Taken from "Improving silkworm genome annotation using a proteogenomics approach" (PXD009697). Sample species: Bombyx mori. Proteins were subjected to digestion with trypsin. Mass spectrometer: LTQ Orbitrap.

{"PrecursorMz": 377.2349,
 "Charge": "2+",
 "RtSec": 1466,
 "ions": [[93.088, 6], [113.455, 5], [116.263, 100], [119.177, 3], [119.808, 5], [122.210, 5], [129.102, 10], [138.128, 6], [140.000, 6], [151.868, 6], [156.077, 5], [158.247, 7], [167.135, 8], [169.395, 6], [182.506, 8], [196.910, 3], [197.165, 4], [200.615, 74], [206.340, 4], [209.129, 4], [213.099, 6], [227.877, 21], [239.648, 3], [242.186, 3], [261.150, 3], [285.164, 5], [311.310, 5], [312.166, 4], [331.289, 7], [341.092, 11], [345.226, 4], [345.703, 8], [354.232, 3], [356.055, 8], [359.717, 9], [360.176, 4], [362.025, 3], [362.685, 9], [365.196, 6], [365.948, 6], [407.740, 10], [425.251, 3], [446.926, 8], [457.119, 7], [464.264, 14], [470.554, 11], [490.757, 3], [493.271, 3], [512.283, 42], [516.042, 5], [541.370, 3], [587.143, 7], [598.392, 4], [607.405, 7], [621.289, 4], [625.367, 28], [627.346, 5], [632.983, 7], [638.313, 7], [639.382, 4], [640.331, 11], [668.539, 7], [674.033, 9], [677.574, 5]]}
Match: KLSIVGH (0.99)
PTMs: none
Theoretical neutral mass: 752.4545 Da
Mass error: +1.0 ppm
Intensity explained: 16%
Backbone bonds with an ion: 6 of 6
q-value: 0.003
Precursor neutral mass: 752.455 Da
Cleavage: one end was not made by the enzyme
Residues whose order the peaks leave open: none
Fragment ions:
  156.077 y1
  213.099 y2
  312.166 y3
  425.251 y4
  512.283 y5
  625.367 y6
  242.186 b2
  541.370 b5
  598.392 b6